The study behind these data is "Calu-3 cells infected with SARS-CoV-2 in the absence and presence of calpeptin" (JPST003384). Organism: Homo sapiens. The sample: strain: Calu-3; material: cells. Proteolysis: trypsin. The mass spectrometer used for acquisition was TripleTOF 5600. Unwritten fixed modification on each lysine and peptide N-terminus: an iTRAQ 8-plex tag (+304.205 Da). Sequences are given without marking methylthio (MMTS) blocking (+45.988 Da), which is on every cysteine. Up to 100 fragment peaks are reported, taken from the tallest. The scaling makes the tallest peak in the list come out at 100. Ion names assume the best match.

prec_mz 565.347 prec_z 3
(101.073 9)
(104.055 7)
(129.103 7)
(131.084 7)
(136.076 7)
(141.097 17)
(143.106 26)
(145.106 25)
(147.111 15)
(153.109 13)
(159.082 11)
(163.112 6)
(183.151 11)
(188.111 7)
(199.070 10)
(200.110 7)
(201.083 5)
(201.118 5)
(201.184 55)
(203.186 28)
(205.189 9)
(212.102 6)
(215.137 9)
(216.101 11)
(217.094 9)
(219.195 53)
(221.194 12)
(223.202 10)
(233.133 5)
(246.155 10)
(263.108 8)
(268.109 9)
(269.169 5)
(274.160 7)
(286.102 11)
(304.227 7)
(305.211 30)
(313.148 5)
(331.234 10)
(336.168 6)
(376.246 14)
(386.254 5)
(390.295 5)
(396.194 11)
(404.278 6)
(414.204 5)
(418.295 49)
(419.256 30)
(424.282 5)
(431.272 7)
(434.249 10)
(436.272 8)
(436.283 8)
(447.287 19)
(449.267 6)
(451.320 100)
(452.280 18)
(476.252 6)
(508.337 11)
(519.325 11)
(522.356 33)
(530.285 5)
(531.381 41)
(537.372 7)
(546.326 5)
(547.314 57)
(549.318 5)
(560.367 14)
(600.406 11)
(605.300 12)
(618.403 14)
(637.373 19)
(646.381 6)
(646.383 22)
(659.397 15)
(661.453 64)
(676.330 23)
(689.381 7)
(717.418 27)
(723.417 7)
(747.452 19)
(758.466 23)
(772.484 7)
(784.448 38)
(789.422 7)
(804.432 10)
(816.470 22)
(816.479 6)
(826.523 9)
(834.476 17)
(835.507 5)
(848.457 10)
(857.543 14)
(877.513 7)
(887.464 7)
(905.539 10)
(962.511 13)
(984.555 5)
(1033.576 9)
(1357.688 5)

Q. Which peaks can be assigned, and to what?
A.
451.320 y1 +K
661.453 y3 +PL
331.234 y3++
418.295 b1 +L
531.381 b2 +L
618.403 b3 +S
747.452 b4 +E
834.476 b5 +S
905.539 b6 +A
1033.576 b7 +Q
772.484 y4-NH3
600.406 b3-H2O
816.479 b5-H2O
390.295 a1
305.211 intact tag

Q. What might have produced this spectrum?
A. LLSESAQPLK, 99%

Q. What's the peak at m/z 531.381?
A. m/z 531.381 = b2; the first 2 residues (LL), charge 1+.

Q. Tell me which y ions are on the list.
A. y1 and y3.

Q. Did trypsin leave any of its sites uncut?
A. None.